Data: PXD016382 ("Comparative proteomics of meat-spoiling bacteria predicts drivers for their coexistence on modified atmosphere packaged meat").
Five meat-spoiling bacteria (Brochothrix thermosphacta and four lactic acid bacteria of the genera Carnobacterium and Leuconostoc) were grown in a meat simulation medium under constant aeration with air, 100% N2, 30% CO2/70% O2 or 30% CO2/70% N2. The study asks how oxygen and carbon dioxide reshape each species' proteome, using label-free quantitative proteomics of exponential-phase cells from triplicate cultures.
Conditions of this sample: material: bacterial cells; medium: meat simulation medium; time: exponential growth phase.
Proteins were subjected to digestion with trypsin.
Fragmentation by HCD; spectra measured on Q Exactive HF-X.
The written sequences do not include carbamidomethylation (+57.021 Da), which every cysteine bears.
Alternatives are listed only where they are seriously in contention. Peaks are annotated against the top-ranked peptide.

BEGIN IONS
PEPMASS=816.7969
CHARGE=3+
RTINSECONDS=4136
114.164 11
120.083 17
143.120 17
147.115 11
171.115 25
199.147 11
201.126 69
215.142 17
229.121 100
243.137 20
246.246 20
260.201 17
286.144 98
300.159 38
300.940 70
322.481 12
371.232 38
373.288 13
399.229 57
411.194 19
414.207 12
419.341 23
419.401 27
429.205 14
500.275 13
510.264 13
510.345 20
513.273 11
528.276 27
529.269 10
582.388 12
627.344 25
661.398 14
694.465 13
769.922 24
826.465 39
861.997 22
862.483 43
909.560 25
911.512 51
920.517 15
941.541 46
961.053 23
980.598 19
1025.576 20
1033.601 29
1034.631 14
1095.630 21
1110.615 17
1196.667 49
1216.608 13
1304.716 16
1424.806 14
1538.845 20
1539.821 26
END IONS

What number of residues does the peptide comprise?
Residues: 23.

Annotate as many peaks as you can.
147.115,y1
260.201,y2
373.288,y3
510.345,y4
694.465,y6
909.560,y8
980.598,y9
1095.630,y10
1196.667,y11
1424.806,y13
1538.845,y14
769.922,y14 2+
826.465,y15 2+
861.997,y16 2+
911.512,y17 2+
961.053,y18 2+
1025.576,y19 2+
1110.615,y21 2+
229.121,b2
286.144,b3
399.229,b4
528.276,b5
627.344,b6
1539.821,b15
510.264,b5-H2O
201.126,a2
371.232,a4
500.275,a5
143.120,int. GL-CO
171.115,int. GL
199.147,int. VV
215.142,int. LT
243.137,int. LE
300.159,int. EGL
429.205,int. EGLE

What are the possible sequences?
1) VEGLEVVAINDLTDASQLAHLLK, 99%

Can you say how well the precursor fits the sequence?
The mass error is +17.0 ppm, as the calculated m/z is 816.7830.

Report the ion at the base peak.
The peak at m/z 229.121 is the ion b2, which here means the first 2 residues (VE), charge 1+.

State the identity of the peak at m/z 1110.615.
m/z 1110.615 is labelled y21 2+, which refers to the last 21 residues (GLEVVAINDLTDASQLAHLLK), charge 2+.